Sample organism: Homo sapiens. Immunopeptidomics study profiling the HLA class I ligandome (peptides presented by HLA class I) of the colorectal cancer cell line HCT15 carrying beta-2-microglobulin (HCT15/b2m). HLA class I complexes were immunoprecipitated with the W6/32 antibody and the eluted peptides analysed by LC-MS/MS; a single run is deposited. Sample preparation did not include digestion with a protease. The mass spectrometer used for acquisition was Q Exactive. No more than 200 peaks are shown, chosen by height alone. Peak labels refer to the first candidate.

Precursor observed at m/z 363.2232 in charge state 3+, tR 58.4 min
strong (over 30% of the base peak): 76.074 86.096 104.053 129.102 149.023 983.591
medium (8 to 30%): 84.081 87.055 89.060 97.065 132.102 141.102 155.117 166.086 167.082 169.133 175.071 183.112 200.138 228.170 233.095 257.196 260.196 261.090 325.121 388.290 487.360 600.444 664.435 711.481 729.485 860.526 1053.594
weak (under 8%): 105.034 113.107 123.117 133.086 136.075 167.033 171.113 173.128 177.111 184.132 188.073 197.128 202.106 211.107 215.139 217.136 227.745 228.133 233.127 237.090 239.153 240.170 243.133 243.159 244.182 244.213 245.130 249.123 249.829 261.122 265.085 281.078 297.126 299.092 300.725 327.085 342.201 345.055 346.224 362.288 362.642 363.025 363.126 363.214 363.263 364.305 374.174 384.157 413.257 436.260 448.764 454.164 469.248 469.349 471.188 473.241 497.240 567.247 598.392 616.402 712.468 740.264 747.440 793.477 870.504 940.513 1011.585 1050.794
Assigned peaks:
y1 132.10
y2 260.20
y3 388.29
y4 487.36
y4(2+) 244.18
y5 600.44
y5(2+) 300.73
y6 729.49
y7 860.53
b2 228.13
y4-H2O 469.35
y6-H2O 711.48
b2-NH3 211.11
b4-NH3 471.19
a1 87.06
a2 200.14
int. EIV 342.20
int. LME 374.17
int. MEIV 473.24
K-NH3 immonium 84.08
L/I immonium 86.10
M immonium 104.05
Putative peptide: NLMEIVKKL
P(correct): 0.99
Modified residues: none; Formula: C49H90N12O13S; Calculated monoisotopic mass: 1086.6471 Da; Precursor mass error: +0.6 ppm; Explained intensity: 36%; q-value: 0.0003; Species: Homo sapiens; Residues the ladder does not order: N1-L2